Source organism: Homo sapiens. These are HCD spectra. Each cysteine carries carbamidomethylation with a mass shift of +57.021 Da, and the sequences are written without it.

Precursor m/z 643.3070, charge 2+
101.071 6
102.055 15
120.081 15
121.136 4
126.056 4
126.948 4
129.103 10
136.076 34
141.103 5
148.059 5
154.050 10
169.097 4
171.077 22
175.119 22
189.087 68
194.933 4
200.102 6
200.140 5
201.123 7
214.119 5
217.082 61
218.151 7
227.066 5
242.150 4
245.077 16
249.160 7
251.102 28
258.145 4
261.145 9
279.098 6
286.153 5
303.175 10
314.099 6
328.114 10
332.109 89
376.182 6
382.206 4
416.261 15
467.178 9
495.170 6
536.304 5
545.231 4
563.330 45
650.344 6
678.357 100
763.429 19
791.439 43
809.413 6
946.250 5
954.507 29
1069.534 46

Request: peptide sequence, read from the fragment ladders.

Taking the precursor at m/z 643.3070 with its charge of 2+, we get a neutral mass of 1284.599 Da.

y ions in order from the C-terminus, measured from water plus a proton (19.018):
y1 175.119: +156.101 = R
y2 303.175: +128.056 = Q
y3 416.261: +113.086 = L/I
y4 563.330: +147.069 = F
y5 678.357: +115.027 = D
y6 791.439: +113.082 = L/I
y7 954.507: +163.068 = Y
y8 1069.534: +115.027 = D
Subtract the last y ion from the whole peptide (MH+): 216.07 = a gap (could be D + T, or E + S, in either order)

Series: b; read from: N-terminus; start: a proton (1.007):
b2 217.082: +216.075 = a gap (could be D + T, or E + S, in either order)
b3 332.109: +115.027 = D
b4 495.170: +163.061 = Y

That gives [gap 216.075]DYLDFLQR; these steps do not settle the rest. L is written for L/I.

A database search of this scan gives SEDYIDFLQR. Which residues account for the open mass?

Gap 216.075 -> SE (216.075)
Whole peptide: calculated 1284.599 Da, measured 1284.599.

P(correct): 0.99
Assigned peaks:
mz,ion
175.119,y1
303.175,y2
416.261,y3
563.330,y4
678.357,y5
791.439,y6
954.507,y7
1069.534,y8
217.082,b2
332.109,b3
495.170,b4
286.153,y2-NH3
314.099,b3-H2O
189.087,a2
467.178,a4
227.066,internal ED-H2O
242.150,internal LQ
245.077,internal ED
251.102,internal DY-CO
279.098,internal DY
101.071,Imm-Q
102.055,Imm-E
120.081,Imm-F
136.076,Imm-Y